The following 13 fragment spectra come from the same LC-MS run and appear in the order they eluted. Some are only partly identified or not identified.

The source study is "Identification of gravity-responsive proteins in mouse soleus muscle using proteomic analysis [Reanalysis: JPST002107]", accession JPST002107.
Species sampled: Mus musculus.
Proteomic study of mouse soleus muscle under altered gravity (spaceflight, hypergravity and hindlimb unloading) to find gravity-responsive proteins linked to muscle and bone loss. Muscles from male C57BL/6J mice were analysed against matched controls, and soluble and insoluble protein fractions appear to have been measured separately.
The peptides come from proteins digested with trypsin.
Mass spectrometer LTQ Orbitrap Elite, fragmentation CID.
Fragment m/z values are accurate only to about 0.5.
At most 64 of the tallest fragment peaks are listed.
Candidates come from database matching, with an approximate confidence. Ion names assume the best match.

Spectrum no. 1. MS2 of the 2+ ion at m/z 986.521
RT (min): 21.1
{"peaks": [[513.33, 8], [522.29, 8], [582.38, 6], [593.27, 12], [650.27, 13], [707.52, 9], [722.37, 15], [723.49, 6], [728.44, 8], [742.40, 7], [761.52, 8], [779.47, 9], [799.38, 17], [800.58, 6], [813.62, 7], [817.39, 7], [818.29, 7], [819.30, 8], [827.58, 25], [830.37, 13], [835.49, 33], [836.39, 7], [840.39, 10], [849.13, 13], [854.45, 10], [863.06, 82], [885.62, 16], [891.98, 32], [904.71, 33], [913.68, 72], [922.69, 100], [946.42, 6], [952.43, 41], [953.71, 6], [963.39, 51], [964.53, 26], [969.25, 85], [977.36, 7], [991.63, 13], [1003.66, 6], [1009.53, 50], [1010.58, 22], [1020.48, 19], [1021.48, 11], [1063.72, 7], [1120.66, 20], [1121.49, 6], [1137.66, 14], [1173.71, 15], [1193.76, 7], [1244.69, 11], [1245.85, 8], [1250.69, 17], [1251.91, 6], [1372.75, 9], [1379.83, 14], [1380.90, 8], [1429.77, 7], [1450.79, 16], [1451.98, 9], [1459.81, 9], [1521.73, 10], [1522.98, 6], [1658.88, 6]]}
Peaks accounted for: 513.33 is y4; 728.44 is y6 +QS; 799.38 is y7 +A; 1009.53 is y9 +PL; 1137.66 is y10 +Q; 1250.69 is y11 +I; 1379.83 is y12 +E; 1450.79 is y13 +A; 1521.73 is y14 +A; 761.52 is y14 2+; 1658.88 is y15 +H; 922.69 is y17 2+ +GQ; 522.29 is b5; 593.27 is b6 +A; 722.37 is b7 +E; 835.49 is b8 +I; 963.39 is b9 +Q; 1173.71 is b11 +PL; 1244.69 is b12 +A; 1372.75 is b13 +Q; 1459.81 is b14 +S; 827.58 is b15 2+ +H[+57.0215]; 863.06 is b16 2+ +A; 582.38 is y5-H2O; 991.63 is y9-H2O; 1120.66 is y10-NH3; 817.39 is b8-H2O; 946.42 is b9-NH3; 913.68 is b17 2+ or y17-H2O 2+; 723.49 is b7 13C; 800.58 is y7 13C; 836.39 is b8 13C; 964.53 is b9 13C; 1010.58 is y9 13C; 1121.49 is y10-NH3 13C; 1245.85 is b12 13C; 1380.90 is y12 13C; 1451.98 is y13 13C
Sequence: KGQHAAEIQPLAQSH[+57.0215]ATK, 0.90
Molecular formula: C84H138N28O27
Calculated mass: 1971.0286 Da
Matched intensity: 66%
Bond coverage: 14 of 17

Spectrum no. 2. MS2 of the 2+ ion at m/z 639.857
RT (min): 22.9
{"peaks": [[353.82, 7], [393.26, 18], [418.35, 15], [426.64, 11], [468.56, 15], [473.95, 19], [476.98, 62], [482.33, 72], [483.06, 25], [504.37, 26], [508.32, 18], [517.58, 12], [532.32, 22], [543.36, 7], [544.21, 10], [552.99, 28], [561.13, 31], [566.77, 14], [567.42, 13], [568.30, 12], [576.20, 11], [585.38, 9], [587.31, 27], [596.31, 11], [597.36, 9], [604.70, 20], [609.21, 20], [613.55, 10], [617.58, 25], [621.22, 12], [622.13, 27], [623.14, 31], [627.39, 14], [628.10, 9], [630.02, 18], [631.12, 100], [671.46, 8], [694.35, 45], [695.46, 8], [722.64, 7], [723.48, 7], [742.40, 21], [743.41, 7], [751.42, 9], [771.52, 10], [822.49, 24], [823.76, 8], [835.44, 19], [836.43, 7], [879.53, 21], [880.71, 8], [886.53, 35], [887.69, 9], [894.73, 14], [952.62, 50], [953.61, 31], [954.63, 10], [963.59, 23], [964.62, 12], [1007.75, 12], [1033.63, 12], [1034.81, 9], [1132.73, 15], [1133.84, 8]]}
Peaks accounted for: 393.26 is y3 +FVK; 508.32 is y4 +D; 694.35 is y6 +GE; 822.49 is y7 +K; 1007.75 is y8 +K[+57.0215]; 504.37 is y8 2+; 561.13 is y9 2+ +I; 585.38 is b5; 771.52 is b7 +GE; 886.53 is b8 +D; 1033.63 is b9 +F; 1132.73 is b10 +V; 567.42 is b5-H2O; 631.12 is precursor-H2O 2+; 695.46 is y6 13C; 887.69 is b8 13C; 1034.81 is b9 13C; 1133.84 is b10 13C
Sequence: ASIK[+57.0215]KGEDFVK, 0.35 or ASIKK[+57.0215]GEDFVK, 0.35

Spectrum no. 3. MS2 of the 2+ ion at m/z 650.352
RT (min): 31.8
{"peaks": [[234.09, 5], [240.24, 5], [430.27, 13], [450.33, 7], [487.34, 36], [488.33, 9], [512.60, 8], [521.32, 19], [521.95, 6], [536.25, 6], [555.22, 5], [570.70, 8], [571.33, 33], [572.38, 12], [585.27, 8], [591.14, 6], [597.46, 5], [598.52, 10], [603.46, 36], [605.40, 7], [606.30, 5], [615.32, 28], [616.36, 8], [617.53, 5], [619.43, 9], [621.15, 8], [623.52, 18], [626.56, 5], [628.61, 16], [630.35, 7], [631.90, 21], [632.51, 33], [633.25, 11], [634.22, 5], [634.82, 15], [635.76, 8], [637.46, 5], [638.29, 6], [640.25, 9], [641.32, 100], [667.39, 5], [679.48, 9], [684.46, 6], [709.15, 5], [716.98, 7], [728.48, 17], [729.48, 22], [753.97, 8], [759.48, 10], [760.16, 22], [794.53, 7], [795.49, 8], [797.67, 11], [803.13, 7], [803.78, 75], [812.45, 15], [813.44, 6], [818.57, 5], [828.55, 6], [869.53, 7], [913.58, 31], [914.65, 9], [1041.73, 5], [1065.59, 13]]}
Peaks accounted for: 234.09 is y2 +SK; 430.27 is y4 +PV; 487.34 is y5 +G; 615.32 is y6 +Q; 728.48 is y7 +L; 913.58 is y9 +GQ; 1041.73 is y10 +Q; 521.32 is y10 2+; 571.33 is b6; 684.46 is b7 +L; 812.45 is b8 +Q; 869.53 is b9 +G; 1065.59 is b11 +PV; 597.46 is y6-H2O; 240.24 is b3-H2O; 667.39 is b7-NH3; 794.53 is b8-H2O; 795.49 is b8-NH3; 641.32 is precursor-H2O 2+; 488.33 is y5 13C; 572.38 is b6 13C; 616.36 is y6 13C; 813.44 is b8 13C; 914.65 is y9 13C
Sequence: GTVQGQLQGPVSK as its M+1 isotope, 0.90
Molecular formula: C55H95N17O19
Calculated mass: 1297.6990 Da
Matched intensity: 46%
Bond coverage: 7 of 12

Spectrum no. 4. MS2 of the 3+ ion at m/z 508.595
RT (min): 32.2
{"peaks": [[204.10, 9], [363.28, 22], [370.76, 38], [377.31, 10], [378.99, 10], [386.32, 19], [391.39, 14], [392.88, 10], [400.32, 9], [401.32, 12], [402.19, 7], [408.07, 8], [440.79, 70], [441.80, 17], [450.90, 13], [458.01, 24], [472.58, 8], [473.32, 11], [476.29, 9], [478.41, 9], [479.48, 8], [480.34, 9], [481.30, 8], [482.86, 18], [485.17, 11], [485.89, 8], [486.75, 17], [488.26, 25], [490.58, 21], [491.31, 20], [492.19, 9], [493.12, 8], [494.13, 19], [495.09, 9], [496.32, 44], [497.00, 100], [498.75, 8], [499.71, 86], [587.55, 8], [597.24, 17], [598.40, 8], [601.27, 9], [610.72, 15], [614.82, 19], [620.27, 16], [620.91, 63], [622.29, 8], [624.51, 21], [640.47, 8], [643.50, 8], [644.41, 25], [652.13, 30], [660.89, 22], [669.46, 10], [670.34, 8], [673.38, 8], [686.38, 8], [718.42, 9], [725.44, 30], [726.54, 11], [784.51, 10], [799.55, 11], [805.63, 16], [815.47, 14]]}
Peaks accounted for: 204.10 is y2 +GK; 496.32 is y4 +YE; 624.51 is y5 +Q; 725.44 is y6 +T; 498.75 is y9 2+ +GTL; 669.46 is y12 2+ +VK[+57.0215]G; 686.38 is b7; 799.55 is b8 +L; 400.32 is b8 2+; 450.90 is b9 2+ +T; 587.55 is b11-H2O 2+; 726.54 is y6 13C
Sequence: ADVK[+57.0215]GGTLTQYEGK, 0.50 or [+57.0215]-ADVKGGTLTQYEGK, 0.10 or AD[+57.0215]VKGGTLTQYEGK, 0.05

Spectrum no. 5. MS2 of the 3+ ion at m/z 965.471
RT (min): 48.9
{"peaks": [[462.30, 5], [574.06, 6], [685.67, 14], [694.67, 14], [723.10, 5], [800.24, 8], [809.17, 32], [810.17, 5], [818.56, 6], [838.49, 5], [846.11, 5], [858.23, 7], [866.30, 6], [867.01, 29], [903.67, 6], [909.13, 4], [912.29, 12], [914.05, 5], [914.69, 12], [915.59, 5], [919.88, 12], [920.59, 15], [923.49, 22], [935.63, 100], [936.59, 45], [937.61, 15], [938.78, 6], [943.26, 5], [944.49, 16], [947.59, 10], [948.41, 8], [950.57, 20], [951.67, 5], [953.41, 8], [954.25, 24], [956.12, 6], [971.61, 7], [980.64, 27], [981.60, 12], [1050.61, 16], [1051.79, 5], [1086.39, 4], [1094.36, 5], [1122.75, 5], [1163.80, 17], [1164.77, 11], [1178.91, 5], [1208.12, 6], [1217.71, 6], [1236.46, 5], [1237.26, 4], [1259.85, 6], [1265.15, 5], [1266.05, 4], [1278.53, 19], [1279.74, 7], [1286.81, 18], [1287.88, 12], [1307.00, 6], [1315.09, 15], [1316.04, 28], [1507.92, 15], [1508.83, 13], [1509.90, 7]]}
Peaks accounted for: none
Sequence: none found

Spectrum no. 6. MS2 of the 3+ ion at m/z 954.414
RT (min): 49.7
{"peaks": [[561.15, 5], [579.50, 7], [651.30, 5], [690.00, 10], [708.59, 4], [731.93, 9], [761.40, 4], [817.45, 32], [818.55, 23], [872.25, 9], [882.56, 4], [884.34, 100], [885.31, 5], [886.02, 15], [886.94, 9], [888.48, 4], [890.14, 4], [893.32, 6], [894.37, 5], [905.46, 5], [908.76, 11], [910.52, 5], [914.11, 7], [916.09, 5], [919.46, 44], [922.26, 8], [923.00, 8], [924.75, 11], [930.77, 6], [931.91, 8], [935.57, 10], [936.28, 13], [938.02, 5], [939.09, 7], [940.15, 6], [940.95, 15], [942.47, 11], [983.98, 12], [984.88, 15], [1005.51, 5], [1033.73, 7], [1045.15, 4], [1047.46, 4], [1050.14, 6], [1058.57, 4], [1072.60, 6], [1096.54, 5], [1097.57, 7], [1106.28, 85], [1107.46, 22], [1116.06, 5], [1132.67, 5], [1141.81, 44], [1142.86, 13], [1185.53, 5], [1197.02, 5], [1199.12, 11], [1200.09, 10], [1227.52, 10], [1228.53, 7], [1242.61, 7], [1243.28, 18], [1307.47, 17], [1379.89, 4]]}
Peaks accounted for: 690.00 is y11 2+; 817.45 is y14 2+ +PGT; 886.02 is y15 2+ +H; 935.57 is y16 2+ +V; 983.98 is y17 2+ +P; 1106.28 is y19 2+ +PF; 1141.81 is y20 2+ +A; 1199.12 is y21 2+ +D; 1242.61 is y22 2+ +S; 1307.47 is y23 2+ +E; 1227.52 is b11; 561.15 is b5-H2O; 1228.53 is b11 13C
Sequence: SC[+57.0215]ESDAPFPVHPGTPEC[+57.0215]C[+57.0215]TKEGLER as its M+1 isotope, 0.40

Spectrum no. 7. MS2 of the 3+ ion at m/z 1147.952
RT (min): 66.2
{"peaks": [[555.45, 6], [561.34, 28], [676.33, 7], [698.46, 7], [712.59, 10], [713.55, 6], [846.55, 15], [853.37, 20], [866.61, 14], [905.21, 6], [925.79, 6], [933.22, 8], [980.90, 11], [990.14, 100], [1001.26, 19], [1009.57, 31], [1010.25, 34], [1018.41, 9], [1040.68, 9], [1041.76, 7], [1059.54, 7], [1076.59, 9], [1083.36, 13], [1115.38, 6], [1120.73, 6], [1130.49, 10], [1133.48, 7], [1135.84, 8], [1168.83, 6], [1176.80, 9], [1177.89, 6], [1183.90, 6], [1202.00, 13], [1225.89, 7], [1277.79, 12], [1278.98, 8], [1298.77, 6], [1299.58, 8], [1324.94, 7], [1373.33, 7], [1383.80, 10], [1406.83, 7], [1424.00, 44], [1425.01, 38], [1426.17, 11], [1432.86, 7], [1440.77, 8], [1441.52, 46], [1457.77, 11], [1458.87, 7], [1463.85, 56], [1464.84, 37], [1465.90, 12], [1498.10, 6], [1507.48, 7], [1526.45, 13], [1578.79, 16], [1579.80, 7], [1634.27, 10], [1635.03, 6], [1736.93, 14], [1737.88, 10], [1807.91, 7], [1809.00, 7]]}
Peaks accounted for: 846.55 is y7; 1578.79 is y14; 1083.36 is b10; 853.37 is b15 2+; 1040.68 is y9-H2O; 1463.85 is y13-H2O; 1041.76 is y9-H2O 13C; 1579.80 is y14 13C
Sequence: MAAFGLLSYEQRPLKRPRLGPPDVYPQDPK as its M+2 isotope, 0.40

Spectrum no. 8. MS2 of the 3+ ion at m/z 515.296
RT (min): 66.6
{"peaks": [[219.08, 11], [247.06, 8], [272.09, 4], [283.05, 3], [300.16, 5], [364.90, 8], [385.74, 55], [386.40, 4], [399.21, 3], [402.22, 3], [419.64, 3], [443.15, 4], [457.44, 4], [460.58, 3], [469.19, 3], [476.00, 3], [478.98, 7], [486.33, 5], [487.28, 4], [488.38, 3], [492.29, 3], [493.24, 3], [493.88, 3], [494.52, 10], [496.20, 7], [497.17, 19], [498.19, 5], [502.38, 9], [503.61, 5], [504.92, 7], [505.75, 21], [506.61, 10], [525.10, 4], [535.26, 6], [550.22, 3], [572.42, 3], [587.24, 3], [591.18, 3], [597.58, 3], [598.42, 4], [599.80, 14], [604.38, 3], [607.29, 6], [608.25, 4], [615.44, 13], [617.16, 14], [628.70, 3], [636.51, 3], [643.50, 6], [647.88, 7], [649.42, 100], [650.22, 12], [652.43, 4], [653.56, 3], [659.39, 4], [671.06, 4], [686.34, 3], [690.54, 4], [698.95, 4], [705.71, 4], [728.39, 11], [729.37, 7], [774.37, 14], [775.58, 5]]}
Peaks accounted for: 385.74 is y6 2+; 599.80 is y10 2+; 649.42 is y11 2+ +V; 247.06 is b2 +FV; 659.39 is b6; 774.37 is b7 +D; 219.08 is a2
Sequence: FVVELADPK[+57.0215]LEVK, 0.65

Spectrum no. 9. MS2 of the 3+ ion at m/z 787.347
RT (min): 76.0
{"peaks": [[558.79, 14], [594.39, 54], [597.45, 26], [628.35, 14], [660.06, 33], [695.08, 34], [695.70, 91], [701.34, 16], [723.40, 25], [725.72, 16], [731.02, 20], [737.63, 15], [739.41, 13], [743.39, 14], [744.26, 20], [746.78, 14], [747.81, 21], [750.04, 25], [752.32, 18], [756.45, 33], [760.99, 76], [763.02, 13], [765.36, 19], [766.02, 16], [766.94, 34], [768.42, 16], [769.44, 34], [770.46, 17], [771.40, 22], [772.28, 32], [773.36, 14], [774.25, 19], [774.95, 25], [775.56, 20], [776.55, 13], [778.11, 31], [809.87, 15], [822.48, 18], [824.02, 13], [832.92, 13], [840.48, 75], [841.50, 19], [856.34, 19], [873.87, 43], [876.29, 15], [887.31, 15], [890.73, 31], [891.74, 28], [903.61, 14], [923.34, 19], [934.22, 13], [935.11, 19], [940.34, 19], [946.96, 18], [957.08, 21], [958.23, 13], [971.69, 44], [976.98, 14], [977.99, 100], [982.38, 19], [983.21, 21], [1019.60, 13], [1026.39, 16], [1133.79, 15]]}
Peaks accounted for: 597.45 is y5; 840.48 is y8 +GSV; 971.69 is y9 +M; 628.35 is b6; 743.39 is b7 +D; 594.39 is b11 2+; 660.06 is b12 2+ +M; 695.70 is b13 2+ +A; 760.99 is b14 2+ +M; 832.92 is b16 2+ +GS; 946.96 is b18 2+ +VE; 1026.39 is b20 2+ +AS; 841.50 is y8 13C
Sequence: [+57.0215]-ASSHSTDLMEAMAMGSVEASYK, 0.45 or ASSH[+57.0215]STDLMEAMAMGSVEASYK, 0.15 or ASSHSTD[+57.0215]LMEAMAMGSVEASYK, 0.05

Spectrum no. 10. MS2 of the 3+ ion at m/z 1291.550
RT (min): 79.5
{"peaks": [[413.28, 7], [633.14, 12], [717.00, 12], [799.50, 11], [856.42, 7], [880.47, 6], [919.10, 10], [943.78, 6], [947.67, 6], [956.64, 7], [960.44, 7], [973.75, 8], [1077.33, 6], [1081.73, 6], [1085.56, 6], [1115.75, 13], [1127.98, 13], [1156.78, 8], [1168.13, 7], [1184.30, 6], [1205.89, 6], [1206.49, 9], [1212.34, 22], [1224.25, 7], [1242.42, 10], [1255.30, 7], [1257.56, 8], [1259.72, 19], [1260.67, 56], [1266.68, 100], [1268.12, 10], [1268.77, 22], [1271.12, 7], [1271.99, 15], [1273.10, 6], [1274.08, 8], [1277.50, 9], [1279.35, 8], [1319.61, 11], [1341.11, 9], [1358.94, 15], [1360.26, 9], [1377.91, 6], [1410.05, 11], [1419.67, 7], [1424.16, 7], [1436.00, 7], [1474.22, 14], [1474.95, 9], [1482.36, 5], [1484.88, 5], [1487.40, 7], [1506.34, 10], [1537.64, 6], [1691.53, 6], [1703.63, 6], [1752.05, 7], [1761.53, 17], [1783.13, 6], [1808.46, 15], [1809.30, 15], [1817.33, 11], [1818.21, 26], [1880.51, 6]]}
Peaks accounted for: 1319.61 is y11; 799.50 is b7; 919.10 is b19 2+; 947.67 is b20 2+ +G; 1184.30 is b27 2+; 1277.50 is b29 2+ +SV; 1358.94 is b30 2+ +Y; 1817.33 is b38 2+; 1268.12 is b29-H2O 2+; 1808.46 is b38-H2O 2+
Sequence: GFGSFRFPSGNQGGAGPSQGSGGGTGGSVYTEDNDDDLYG as its M+1 isotope, 0.25 or GFGSFRFPSGN[+0.9840]QGGAGPSQGSGGGTGGSVYTEDNDDDLYG, 0.15 or GFGSFRFPSGNQ[+0.9840]GGAGPSQGSGGGTGGSVYTEDNDDDLYG, 0.10 or GFGSFRFPSGNQGGAGPSQ[+0.9840]GSGGGTGGSVYTEDNDDDLYG, 0.05

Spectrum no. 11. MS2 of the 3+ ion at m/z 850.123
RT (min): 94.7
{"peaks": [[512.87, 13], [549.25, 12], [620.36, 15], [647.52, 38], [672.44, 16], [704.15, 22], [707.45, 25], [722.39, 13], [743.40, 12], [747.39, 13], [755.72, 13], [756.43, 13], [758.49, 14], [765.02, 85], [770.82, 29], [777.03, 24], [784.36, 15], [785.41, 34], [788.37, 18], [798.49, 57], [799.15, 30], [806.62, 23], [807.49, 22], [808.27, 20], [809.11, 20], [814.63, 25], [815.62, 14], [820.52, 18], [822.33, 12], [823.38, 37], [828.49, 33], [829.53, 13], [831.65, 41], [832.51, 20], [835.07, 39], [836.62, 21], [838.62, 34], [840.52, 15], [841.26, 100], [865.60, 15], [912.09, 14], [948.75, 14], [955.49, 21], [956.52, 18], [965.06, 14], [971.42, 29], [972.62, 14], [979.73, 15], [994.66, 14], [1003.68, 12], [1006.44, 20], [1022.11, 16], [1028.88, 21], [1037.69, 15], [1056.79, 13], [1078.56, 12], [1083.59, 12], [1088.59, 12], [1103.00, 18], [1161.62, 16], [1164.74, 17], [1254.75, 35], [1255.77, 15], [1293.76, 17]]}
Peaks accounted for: 549.25 is y4; 620.36 is y5 +A; 707.45 is y6 +S; 955.49 is y8 +TF; 1083.59 is y9 +Q; 1293.76 is y11 +PI; 647.52 is y11 2+; 704.15 is y12 2+ +L; 1161.62 is y20 2+; 758.49 is b7; 965.06 is b17 2+
Sequence: LLEGEESRIN[+0.9840]LPIQTFSALNFR, 0.15 or LLEGEESRINLPIQTFSALNFR as its M+1 isotope, 0.15 or LLEGEESR[+0.9840]INLPIQTFSALNFR, 0.05

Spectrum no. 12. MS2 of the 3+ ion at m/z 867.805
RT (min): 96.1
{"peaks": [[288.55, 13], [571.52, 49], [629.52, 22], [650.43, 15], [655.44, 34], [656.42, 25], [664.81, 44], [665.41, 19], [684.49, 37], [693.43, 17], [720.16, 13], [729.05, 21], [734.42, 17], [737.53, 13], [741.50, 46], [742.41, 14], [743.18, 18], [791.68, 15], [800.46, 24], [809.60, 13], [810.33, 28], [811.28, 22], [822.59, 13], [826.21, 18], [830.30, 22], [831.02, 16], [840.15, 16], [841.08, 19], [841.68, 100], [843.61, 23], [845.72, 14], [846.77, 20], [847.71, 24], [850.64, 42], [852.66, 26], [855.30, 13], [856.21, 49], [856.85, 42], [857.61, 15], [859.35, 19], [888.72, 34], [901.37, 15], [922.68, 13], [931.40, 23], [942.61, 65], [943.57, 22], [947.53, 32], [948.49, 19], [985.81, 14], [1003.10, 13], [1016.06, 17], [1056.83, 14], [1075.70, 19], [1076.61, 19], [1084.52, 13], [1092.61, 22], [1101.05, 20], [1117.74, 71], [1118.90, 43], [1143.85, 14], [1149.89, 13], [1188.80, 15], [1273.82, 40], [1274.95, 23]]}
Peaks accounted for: 571.52 is y5; 684.49 is y6 +L; 741.50 is y7 +G; 888.72 is y8 +F; 1117.74 is y10 +DN; 1273.82 is y12 +GV; 843.61 is b8; 942.61 is b9 +V; 1143.85 is b11 +SN; 629.52 is b12 2+ +N; 664.81 is b13 2+ +A; 693.43 is b14 2+ +G; 743.18 is b15 2+ +V; 800.46 is b16 2+ +D; 931.40 is b18 2+ +NF; 1016.06 is b20 2+ +GL; 1101.05 is b22 2+ +GL; 791.68 is b16-H2O 2+; 742.41 is y7 13C; 943.57 is b9 13C; 1118.90 is y10 13C; 1274.95 is y12 13C
Sequence: TGVK[+57.0215]DLTAVSNNAGVDNFGLGLLLR, 0.35 or TGVKD[+57.0215]LTAVSNNAGVDNFGLGLLLR, 0.15 or [+57.0215]-TGVKDLTAVSNNAGVDNFGLGLLLR, 0.10

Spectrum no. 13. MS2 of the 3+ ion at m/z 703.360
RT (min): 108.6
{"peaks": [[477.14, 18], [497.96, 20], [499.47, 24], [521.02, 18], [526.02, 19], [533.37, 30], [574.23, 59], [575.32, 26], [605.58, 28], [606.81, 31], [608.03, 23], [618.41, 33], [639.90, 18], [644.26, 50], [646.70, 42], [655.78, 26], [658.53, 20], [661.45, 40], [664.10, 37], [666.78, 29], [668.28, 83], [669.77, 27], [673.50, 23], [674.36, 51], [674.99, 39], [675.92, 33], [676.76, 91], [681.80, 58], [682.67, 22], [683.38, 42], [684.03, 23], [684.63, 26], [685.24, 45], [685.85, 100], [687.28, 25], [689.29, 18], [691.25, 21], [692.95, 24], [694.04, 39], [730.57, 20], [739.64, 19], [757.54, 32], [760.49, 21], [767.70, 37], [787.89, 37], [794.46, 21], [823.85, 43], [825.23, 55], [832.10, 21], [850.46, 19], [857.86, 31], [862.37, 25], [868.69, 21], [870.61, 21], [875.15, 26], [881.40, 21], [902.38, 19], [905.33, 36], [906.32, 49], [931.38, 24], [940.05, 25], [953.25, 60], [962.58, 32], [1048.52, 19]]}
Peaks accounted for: none
Sequence: none found